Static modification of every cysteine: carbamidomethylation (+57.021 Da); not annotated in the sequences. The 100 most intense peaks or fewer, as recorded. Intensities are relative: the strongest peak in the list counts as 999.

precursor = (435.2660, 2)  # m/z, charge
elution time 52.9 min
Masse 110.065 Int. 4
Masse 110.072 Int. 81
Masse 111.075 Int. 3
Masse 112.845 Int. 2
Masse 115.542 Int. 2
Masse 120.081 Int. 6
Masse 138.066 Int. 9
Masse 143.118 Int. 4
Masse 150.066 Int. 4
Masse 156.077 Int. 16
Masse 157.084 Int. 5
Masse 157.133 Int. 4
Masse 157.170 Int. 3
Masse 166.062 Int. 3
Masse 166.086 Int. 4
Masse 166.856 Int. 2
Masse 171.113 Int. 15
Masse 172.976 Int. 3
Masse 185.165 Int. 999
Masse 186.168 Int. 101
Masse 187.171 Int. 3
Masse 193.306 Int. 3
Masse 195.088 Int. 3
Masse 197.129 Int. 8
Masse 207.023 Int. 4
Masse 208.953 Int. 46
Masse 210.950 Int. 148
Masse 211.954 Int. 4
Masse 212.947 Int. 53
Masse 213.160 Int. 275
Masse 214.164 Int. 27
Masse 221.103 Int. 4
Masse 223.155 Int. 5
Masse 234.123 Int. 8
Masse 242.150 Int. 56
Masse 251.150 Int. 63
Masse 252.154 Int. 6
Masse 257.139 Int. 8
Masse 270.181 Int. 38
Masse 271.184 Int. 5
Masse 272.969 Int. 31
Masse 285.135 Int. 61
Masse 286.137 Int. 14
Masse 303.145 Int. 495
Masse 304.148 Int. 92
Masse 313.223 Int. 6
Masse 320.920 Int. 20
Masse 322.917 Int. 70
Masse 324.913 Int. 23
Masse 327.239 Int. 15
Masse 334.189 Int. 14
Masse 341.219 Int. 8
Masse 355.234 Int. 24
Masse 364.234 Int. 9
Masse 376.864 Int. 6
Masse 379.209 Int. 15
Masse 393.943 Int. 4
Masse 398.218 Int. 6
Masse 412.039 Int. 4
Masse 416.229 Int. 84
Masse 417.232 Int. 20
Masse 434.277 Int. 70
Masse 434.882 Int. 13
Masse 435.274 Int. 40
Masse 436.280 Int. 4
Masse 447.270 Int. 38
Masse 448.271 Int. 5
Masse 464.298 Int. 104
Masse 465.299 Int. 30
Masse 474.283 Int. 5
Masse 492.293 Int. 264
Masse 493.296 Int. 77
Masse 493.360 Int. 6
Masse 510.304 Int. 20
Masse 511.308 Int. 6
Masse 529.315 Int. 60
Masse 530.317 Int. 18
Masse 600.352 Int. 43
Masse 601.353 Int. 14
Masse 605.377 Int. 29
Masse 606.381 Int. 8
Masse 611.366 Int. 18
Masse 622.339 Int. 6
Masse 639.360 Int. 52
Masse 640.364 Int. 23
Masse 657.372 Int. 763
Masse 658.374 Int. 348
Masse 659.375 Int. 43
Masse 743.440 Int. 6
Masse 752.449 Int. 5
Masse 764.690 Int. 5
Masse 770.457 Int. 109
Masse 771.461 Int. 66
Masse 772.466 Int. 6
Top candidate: VLGALLHF (99%)
Mods: none | Theoretical neutral mass: 868.5171 Da | Precursor error: +0.4 ppm | Share of listed intensity explained: 75% | Cleavages seen: 7 of 7 | Protein's organism: Homo sapiens | Neutral mass: 868.517 Da
Annotation: 166.086 y1 +F, 303.145 y2 +H, 416.229 y3 +L, 529.315 y4 +L, 600.352 y5 +A, 657.372 y6 +G, 770.457 y7 +L, 213.160 b2 +VL, 270.181 b3 +G, 341.219 b4 +A, 285.135 y2-H2O, 398.218 y3-H2O, 185.165 a2, 313.223 a4, 143.118 int. LG-CO, 171.113 int. LG, 223.155 int. LH-CO, 242.150 int. LGA, 251.150 int. LH, 355.234 int. LGAL, 364.234 int. LLH, 435.274 int. ALLH, 110.072 imm. H, 120.081 imm. F, 111.075 imm. H+i, 186.168 a2+i, 187.171 a2+2i, 214.164 b2+i, 252.154 int. LH+i, 271.184 b3+i, 286.137 y2-H2O+i, 304.148 y2+i, 417.232 y3+i, 436.280 int. ALLH+i, 530.317 y4+i, 601.353 y5+i, 658.374 y6+i, 659.375 y6+2i, 771.461 y7+i, 772.466 y7+2i

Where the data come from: The sample material stems from Homo sapiens. Fragmented by HCD.